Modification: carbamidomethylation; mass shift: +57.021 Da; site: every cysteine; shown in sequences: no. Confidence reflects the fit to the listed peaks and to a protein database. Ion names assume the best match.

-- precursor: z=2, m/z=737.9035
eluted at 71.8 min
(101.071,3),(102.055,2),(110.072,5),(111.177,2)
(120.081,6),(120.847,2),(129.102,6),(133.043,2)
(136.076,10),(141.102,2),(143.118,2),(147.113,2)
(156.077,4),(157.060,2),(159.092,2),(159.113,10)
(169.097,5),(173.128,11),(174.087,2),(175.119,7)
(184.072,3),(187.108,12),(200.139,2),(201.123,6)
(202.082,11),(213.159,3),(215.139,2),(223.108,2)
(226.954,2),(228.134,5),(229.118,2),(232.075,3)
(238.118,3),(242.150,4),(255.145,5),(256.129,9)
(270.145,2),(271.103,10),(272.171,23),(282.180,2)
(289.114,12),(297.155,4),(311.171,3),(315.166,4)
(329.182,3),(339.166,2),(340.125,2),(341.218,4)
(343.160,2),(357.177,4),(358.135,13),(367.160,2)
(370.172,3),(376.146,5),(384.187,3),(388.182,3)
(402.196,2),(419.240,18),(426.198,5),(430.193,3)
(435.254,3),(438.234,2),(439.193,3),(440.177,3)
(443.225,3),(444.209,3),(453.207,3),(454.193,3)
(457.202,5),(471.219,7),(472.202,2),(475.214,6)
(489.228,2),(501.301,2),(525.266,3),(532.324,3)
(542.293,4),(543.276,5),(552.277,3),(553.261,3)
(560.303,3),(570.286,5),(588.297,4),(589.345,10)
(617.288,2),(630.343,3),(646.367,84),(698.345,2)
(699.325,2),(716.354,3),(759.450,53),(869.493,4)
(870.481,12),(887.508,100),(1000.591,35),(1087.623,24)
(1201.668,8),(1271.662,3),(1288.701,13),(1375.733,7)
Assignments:
m/z 175.119: y1+ +R
m/z 272.171: y2+ +P
m/z 419.240: y3+ +F
m/z 532.324: y4+ +L
m/z 589.345: y5+ +G
m/z 646.367: y6+ +G
m/z 759.450: y7+ +I
m/z 887.508: y8+ +Q
m/z 1000.591: y9+ +I
m/z 1087.623: y10+ +S
m/z 1201.668: y11+ +N
m/z 1288.701: y12+ +S
m/z 1375.733: y13+ +S
m/z 187.108: b2+ +VS
m/z 388.182: b4+ +SN
m/z 475.214: b5+ +S
m/z 588.297: b6+ +I
m/z 716.354: b7+ +Q
m/z 255.145: y2-NH3+
m/z 870.481: y8-NH3+
m/z 1271.662: y12-NH3+
m/z 169.097: b2-H2O+
m/z 256.129: b3-H2O+
m/z 370.172: b4-H2O+
m/z 457.202: b5-H2O+
m/z 570.286: b6-H2O+
m/z 698.345: b7-H2O+
m/z 699.325: b7-NH3+
m/z 159.113: a2+
m/z 560.303: a6+
m/z 173.128: internal SI-CO
m/z 174.087: internal SN-CO
m/z 184.072: internal SN-H2O
m/z 201.123: internal SI
m/z 202.082: internal SN
m/z 228.134: internal IGG
m/z 242.150: internal IQ
m/z 271.103: internal SSN-H2O
m/z 289.114: internal SSN
m/z 297.155: internal NSI-H2O
m/z 311.171: internal SIQ-H2O
m/z 315.166: internal NSI
m/z 329.182: internal SIQ
m/z 341.218: internal IGGL
m/z 376.146: internal SSNS
m/z 402.196: internal SNSI
m/z 443.225: internal NSIQ
m/z 101.071: immonium Q
m/z 120.081: immonium F
Sequence: VSSNSIQIGGLFPR
Chance of being right: 0.99
Modified residues: none
Calculated monoisotopic mass: 1473.7940 Da
Precursor mass error: -1.0 ppm
Bonds covered: 13 of 13
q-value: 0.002
Peptide ends: one end was not made by the enzyme

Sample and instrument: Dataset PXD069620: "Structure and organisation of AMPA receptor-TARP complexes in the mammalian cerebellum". The sample is from Sus scrofa domesticus. Sample details: material: cerebellar synaptosome AMPA receptor complexes; treatment: GluA4 nanobody (Nb74) pull-down. For digestion, trypsin was used. Fragmentation was carried out by HCD, with Q Exactive Plus as the instrument.